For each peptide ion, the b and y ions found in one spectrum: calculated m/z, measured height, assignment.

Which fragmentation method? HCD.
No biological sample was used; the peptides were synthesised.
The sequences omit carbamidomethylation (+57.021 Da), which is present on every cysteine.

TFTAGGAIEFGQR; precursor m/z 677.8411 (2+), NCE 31
175.119 34 y1
249.123 68 b2
303.178 5 y2
350.171 19 b3
360.199 19 y3
375.201 8 y6++
507.267 35 y4
636.310 44 y5
749.394 33 y6
820.431 20 y7
877.453 32 y8
934.474 100 y9
1005.511 56 y10
1106.559 66 y11

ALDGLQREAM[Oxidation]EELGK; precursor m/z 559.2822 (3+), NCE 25
185.128 13 b2
204.134 2 y2
300.155 3 b3
317.218 1 y3
357.177 1 b4
539.763 2 y9++
603.793 7 y10++
660.335 3 y11++
688.846 24 y12++
722.339 1 y6
746.359 100 y13++
802.901 5 y14++

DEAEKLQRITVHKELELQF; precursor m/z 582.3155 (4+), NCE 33
166.086 100 y1
245.077 37 b2
294.145 4 y2
316.114 11 b3
445.157 4 b4
474.256 2 b12+++
485.751 4 b8++
516.955 3 b13+++
542.293 2 b9++
559.969 9 b14+++
592.817 3 b10++
597.664 19 b15+++
640.678 37 b16+++
642.351 3 b11++
678.372 38 b17+++
686.336 1 b6
710.881 11 b12++
721.059 5 b18+++
774.928 4 b13++
839.450 5 b14++
895.992 7 b15++
960.513 5 b16++
1017.055 3 b17++

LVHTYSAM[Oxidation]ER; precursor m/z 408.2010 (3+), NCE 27
175.119 17 y1
213.160 6 b2
226.102 8 y3++
226.137 2 b4++
261.621 13 y4++
304.162 42 y2
305.137 7 y5++
307.668 2 b5++
350.219 20 b3
351.184 6 b6++
451.197 100 y3
451.266 18 b4
505.722 20 y8++
522.234 54 y4
555.256 18 y9++
609.266 44 y5
614.330 9 b5
701.362 16 b6
772.329 7 y6
873.377 17 y7

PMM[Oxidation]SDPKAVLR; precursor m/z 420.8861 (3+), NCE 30
175.119 28 y1
229.101 10 b2
288.203 8 y2
293.705 9 y5++
342.232 100 y6++
376.136 13 b3
387.271 13 y3
458.309 84 y4
463.168 2 b4
516.779 5 y9++
578.195 37 b5
582.299 8 y10++
586.404 37 y5
683.456 8 y6
885.515 2 y8

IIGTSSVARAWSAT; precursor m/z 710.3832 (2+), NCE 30
120.066 9 y1
191.103 6 y2
227.175 46 b2
278.135 4 y3
284.197 14 b3
385.245 5 b4
464.214 2 y4
478.780 1 b10++
571.819 2 b11++
615.336 3 b12++
653.841 2 y13++
691.352 7 y6
762.389 22 y7
861.458 11 y8
885.515 5 b9
948.490 20 y9
956.552 6 b10
1035.522 30 y10
1136.569 10 y11
1142.632 10 b11
1193.591 100 y12
1229.664 4 b12
1300.701 2 b13
1306.675 6 y13

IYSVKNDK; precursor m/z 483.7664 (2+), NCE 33
147.113 25 y1
262.140 2 y2
277.155 15 b2
345.693 12 y6++
364.187 2 b3
376.183 14 y3
427.224 26 y7++
504.278 18 y4
603.346 12 y5
690.378 100 y6
820.420 6 b7
853.441 41 y7

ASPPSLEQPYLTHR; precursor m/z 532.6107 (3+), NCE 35
159.076 16 b2
175.119 32 y1
207.116 4 y3++
263.658 5 y4++
312.178 15 y2
353.182 2 b4
393.716 29 y6++
413.226 67 y3
526.310 88 y4
622.325 2 y10++
670.852 16 y11++
689.373 38 y5
711.357 4 b13++
719.378 32 y12++
786.426 100 y6
914.484 16 y7
1043.527 12 y8
1156.611 2 y9
1243.643 8 y10
1340.696 4 y11

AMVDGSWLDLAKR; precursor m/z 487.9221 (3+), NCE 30
175.119 18 y1
203.085 56 b2
244.171 4 y4++
301.685 1 y5++
302.153 4 b3
303.214 7 y2
358.227 4 y6++
374.251 16 y3
451.266 21 y7++
487.335 37 y4
494.782 16 y8++
523.293 65 y9++
580.807 92 y10++
602.362 64 y5
630.341 100 y11++
695.861 7 y12++
715.446 55 y6
901.525 27 y7
988.557 6 y8
1045.579 16 y9
1160.606 14 y10
1259.674 1 y11